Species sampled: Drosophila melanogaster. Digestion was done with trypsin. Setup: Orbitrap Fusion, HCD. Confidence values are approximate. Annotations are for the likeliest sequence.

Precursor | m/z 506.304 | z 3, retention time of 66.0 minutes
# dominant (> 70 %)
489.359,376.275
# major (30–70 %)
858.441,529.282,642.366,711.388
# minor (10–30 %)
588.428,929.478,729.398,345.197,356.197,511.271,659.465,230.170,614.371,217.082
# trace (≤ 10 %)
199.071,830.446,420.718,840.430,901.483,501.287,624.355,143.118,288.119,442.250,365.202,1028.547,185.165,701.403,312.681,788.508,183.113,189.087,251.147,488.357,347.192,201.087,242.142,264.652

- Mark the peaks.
  376.275 [y1], 489.359 [y2], 588.428 [y3], 659.465 [y4], 788.508 [y5], 345.197 [b1], 442.250 [b2], 529.282 [b3], 642.366 [b4], 729.398 [b5], 858.441 [b6], 929.478 [b7], 1028.547 [b8], 511.271 [b3-H2O], 624.355 [b4-H2O], 711.388 [b5-H2O], 840.430 [b6-H2O], 501.287 [a3], 614.371 [a4], 701.403 [a5], 830.446 [a6], 901.483 [a7], 189.087 [int SE-CO], 199.071 [int SE-H2O], 201.087 [int EA], 217.082 [int SE], 288.119 [int SEA], 230.170 [tag ion]

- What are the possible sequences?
  [TMT6plex]-DPSLSEAVIK[TMT6plex]
Posterior probability: 99%